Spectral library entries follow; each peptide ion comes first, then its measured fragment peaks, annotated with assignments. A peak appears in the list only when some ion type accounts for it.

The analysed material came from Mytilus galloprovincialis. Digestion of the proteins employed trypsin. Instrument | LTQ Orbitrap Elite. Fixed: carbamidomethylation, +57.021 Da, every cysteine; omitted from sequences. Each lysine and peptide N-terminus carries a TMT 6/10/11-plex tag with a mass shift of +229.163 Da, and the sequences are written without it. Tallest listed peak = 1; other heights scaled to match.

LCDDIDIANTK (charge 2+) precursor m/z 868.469
133.043:0.02 <immonium C(cam)>
230.170:1.00 <whole tag>
315.259:0.13 <a1>
343.254:0.12 <b1>
344.145:0.03 <int(DDI)>
376.275:0.25 <y1>
391.091:0.08 <int(CDD)>
475.287:0.02 <a2>
477.323:0.08 <y2>
503.283:0.03 <b2>
504.173:0.03 <int(CDDI)>
591.366:0.09 <y3>
618.310:0.16 <b3>
662.402:0.10 <y4>
733.338:0.31 <b4>
775.487:0.08 <y5>
846.416:0.03 <b5>
890.508:0.02 <y6>
961.449:0.48 <b6>
1074.528:0.06 <b7>
Conf.: almost certain

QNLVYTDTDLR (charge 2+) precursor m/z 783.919
136.076:0.23 <immonium Y>
158.092:0.07 <y1-NH3>
175.119:0.36 <y1>
200.139:0.05 <int(NL-CO)>
217.082:0.07 <int(TD)>
228.134:0.05 <int(NL)>
230.170:0.54 <whole tag>
271.176:0.11 <y2-NH3>
288.203:1.00 <y2>
327.202:0.04 <int(NLV)>
330.234:0.17 <a1>
358.229:0.19 <b1>
386.203:0.03 <y3-NH3>
403.229:0.02 <y3>
444.276:0.07 <a2>
472.271:0.33 <b2>
504.277:0.17 <y4>
557.360:0.17 <a3>
585.356:0.30 <b3>
656.427:0.04 <a4>
684.424:0.23 <b4>
847.489:0.07 <b5>
883.416:0.06 <y7>
982.475:0.04 <y8>
1063.554:0.04 <b7>
1209.615:0.04 <y10>
Conf.: almost certain

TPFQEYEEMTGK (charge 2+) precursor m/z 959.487
120.081:0.08 <immonium F>
136.075:0.08 <immonium Y>
230.170:1.00 <whole tag>
303.222:0.31 <a1>
331.217:0.32 <b1>
373.187:0.11 <int(PFQ)>
376.275:0.10 <y1>
405.176:0.03 <int(FQE)>
433.297:0.17 <y2>
502.229:0.10 <int(PFQE)>
534.344:0.12 <y3>
547.346:0.07 <a3>
575.336:0.05 <b3>
665.384:0.10 <y4>
675.399:0.05 <a4>
703.394:0.06 <b4>
794.426:0.10 <y5>
804.440:0.05 <a5>
832.436:0.10 <b5>
923.468:0.09 <y6>
995.496:0.06 <b6>
1086.523:0.10 <y7>
1124.533:0.03 <b7>
1215.568:0.07 <y8>
1235.564:0.03 <b8-H2O>
1343.613:0.04 <y9>
1587.727:0.07 <y11>
Conf.: almost certain

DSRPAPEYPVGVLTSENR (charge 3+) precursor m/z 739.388
136.076:0.48 <immonium Y>
169.134:0.29 <int(PV-CO)>
175.119:0.48 <y1>
197.129:0.12 <int(PV)>
199.108:0.10 <int(PE-CO)>
227.102:0.25 <int(PE)>
230.170:0.50 <whole tag>
254.150:0.35 <int(PVG)>
272.136:0.24 <y2-NH3>
289.162:0.47 <y2>
294.669:0.08 <b3^2>
334.681:0.11 <b4-NH3^2>
345.197:0.23 <b1>
353.218:0.17 <int(PVGV)>
378.714:0.08 <b5^2>
390.166:0.09 <int(PEY)>
505.236:0.13 <y4>
571.304:0.45 <b3-NH3>
606.284:0.26 <y5>
719.367:0.31 <y6>
818.431:0.08 <y7>
875.457:0.83 <y8>
954.519:0.60 <a7>
965.490:0.23 <b7-NH3>
974.527:0.34 <y9>
982.516:1.00 <b7>
1053.562:0.08 <y10-H2O>
1071.579:0.88 <y10>
1117.578:0.45 <a8>
1145.573:0.50 <b8>
1234.638:0.16 <y11>
1242.631:0.26 <b9>
1341.698:0.18 <b10>
1363.673:0.12 <y12>
1460.736:0.14 <y13>
1497.792:0.30 <b12>
1628.827:0.25 <y15>
1871.951:0.22 <y17>
Conf.: almost certain